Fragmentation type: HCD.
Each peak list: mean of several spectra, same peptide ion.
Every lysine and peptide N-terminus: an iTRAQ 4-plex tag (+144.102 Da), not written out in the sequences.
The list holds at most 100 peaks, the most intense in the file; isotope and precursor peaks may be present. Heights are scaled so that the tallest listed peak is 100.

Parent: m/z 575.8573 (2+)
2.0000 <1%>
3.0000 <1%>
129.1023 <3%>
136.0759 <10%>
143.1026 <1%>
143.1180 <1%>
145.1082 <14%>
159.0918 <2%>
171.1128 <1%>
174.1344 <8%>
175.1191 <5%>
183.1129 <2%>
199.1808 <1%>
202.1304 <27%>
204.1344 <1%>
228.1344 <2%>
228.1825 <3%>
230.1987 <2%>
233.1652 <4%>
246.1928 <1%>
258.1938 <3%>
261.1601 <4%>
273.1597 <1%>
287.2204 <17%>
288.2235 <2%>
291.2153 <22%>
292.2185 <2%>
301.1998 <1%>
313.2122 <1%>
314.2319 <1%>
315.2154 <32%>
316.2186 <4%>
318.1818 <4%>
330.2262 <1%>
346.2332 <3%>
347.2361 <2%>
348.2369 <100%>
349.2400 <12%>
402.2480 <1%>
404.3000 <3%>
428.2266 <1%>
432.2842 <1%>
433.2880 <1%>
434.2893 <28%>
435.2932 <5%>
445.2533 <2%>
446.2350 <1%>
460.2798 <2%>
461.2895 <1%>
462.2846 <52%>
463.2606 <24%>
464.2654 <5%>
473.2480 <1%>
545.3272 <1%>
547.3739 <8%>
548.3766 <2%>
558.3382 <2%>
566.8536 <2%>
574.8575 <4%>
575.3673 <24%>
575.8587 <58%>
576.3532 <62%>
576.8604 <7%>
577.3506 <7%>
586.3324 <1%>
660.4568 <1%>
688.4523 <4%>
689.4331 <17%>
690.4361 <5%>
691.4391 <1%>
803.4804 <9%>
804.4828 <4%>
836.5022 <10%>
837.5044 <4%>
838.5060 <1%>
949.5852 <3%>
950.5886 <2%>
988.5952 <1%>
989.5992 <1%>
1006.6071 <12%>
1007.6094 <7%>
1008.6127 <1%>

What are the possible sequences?
GLFIIDGK, probability 99%

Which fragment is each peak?
348.2369: y2 | 576.3532: prec++ 13C | 575.8587: prec++ | 462.2846: b3 | 315.2154: b2 | 434.2893: a3 | 202.1304: b1 | 463.2606: y3 | 291.2153: y1 | 287.2204: a2 | 689.4331: y5 | 145.1082: cleaved tag | 349.2400: y2 13C | 836.5022: y6 | 803.4804: b6 | 174.1344: a1 | 576.8604: prec++ 13C2 | 435.2932: a3 13C | 690.4361: y5 13C | 464.2654: y3 13C | 837.5044: y6 13C | 804.4828: b6 13C | 688.4523: b5 | 316.2186: b2 13C | 233.1652: int(LF-CO) | 261.1601: int(LF) | 949.5852: y7 | 445.2533: y3-H2O | 292.2185: y1 13C | 558.3382: y4-H2O | 566.8536: prec-H2O++ | 288.2235: a2 13C | 950.5886: y7 13C | 446.2350: y3-NH3 | 330.2262: y2-H2O | 838.5060: y6 13C2 | 691.4391: y5 13C2 | 660.4568: a5

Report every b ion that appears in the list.
b1, b2, b3, b5 and b6.

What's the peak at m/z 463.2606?
Identity of m/z 463.2606: y3 - the last 3 residues (DGK), charge 1+.